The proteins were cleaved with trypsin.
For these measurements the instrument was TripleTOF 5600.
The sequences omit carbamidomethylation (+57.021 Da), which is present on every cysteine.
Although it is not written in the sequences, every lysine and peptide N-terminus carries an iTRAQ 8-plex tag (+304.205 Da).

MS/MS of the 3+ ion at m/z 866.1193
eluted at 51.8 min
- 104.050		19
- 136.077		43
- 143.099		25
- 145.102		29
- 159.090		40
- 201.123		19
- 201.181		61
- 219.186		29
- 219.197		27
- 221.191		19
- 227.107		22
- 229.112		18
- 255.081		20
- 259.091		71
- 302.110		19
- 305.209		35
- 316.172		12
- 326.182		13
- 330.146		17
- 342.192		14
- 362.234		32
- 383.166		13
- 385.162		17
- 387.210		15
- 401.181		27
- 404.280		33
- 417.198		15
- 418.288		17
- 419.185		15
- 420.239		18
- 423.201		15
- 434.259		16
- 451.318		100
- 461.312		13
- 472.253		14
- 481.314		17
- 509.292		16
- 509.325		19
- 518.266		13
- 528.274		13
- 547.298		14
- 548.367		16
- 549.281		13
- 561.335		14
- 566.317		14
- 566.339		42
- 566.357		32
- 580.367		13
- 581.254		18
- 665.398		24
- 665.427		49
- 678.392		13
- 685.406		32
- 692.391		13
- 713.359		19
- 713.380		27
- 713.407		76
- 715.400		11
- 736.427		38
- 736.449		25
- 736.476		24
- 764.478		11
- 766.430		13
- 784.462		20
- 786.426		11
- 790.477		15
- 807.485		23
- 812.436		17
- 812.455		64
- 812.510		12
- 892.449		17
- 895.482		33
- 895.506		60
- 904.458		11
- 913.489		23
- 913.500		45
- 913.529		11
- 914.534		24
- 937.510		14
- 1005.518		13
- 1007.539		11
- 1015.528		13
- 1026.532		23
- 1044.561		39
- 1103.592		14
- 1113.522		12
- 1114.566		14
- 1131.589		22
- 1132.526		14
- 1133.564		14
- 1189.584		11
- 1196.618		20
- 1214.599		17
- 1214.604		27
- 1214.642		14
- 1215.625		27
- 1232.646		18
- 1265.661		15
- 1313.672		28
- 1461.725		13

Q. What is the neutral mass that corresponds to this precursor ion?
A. The value is 2595.336 Da, the product of (m/z − 1.00728) and 3.

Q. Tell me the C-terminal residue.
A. Lysine (K)

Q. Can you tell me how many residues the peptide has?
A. The peptide has 19 residues.

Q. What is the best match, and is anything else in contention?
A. GFGFVTMSTVEEAEAAVDK
ID confidence: near certain, 99%

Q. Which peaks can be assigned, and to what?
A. 362.234 [b1], 417.198 [int(STVE)], 451.318 [y1], 481.314 [a2], 566.317 [b3], 566.339 [y2], 665.427 [y3], 713.380 [b4], 736.449 [y4], 784.462 [a5], 790.477 [y5-NH3], 807.485 [y5], 812.455 [b5], 895.506 [b6-H2O], 913.500 [b6], 1026.532 [b7-H2O], 1044.561 [b7], 1131.589 [b8], 1214.604 [b9-H2O], 1232.646 [b9], 1265.661 [y9], 1313.672 [b10-H2O]

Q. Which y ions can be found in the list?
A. y1, y2, y3, y4, y5 and y9.

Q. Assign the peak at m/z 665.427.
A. m/z 665.427 is y3: the last 3 residues (VDK), charge 1+.

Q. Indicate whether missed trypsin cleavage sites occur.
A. The peptide contains none.

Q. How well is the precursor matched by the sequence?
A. The calculated value is m/z 866.1190, and the resulting error is +0.3 ppm.